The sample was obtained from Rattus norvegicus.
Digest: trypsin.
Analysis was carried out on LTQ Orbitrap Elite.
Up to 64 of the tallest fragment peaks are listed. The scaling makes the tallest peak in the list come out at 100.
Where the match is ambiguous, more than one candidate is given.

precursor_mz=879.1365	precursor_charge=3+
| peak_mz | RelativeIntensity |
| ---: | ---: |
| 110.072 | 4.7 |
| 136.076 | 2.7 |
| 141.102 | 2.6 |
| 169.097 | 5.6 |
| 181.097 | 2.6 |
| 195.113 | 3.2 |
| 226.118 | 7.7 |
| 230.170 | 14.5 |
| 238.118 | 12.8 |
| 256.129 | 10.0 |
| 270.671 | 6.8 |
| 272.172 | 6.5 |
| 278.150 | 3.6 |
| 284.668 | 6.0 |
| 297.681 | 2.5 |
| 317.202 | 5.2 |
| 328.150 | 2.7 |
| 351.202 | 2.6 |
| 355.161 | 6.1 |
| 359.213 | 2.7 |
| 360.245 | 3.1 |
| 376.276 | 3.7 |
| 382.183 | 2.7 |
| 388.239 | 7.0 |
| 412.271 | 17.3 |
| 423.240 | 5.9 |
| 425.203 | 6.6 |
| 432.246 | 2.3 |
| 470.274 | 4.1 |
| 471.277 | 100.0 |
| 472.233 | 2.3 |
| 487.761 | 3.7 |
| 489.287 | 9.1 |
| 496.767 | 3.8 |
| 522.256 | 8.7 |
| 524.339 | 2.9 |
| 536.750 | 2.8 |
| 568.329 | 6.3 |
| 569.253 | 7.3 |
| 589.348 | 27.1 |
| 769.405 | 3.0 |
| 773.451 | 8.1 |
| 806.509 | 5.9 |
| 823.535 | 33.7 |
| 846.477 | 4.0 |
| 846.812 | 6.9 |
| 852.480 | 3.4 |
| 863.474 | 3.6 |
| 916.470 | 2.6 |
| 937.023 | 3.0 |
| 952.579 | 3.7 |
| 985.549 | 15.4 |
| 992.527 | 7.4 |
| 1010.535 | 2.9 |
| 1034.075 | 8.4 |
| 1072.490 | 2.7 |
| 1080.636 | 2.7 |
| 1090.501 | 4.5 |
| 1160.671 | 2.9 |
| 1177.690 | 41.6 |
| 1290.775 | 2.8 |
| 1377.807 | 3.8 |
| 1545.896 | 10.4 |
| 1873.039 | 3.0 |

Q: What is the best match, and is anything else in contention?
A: (tmt)-SAT(ph)PPPTEPASLPQEPPK(tmt)PR [0.99]

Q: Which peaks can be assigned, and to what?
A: b3-98 471.277, y8 1177.690, y5 823.535, y8(2+) 589.348, y5(2+) 412.271, y16(2+) 985.549, whole tag 230.170, int(PAS-18) 238.118, y12 1545.896, int(PAS) 256.129, int(PPPTE) 522.256, y17(2+) 1034.075, y12(2+) 773.451, int(PQ) 226.118, b8-98 992.527, b3 569.253, b2 388.239, prec-98(3+) 13C 846.812, int(PPTE) 425.203, y2 272.172, b4-98 568.329, int(PQE) 355.161, y5-17 806.509, int(PA) 169.097, b1 317.202, b8 1090.501, prec-98(3+) 846.477, y10 1377.807, y6 952.579, int(PP) 195.113, a2 360.245, y15 1873.039, y15(2+) 937.023, y8-17 1160.671, y9 1290.775, b8-18 1072.490, int(PTE) 328.150, y7 1080.636, int(PA-28) 141.102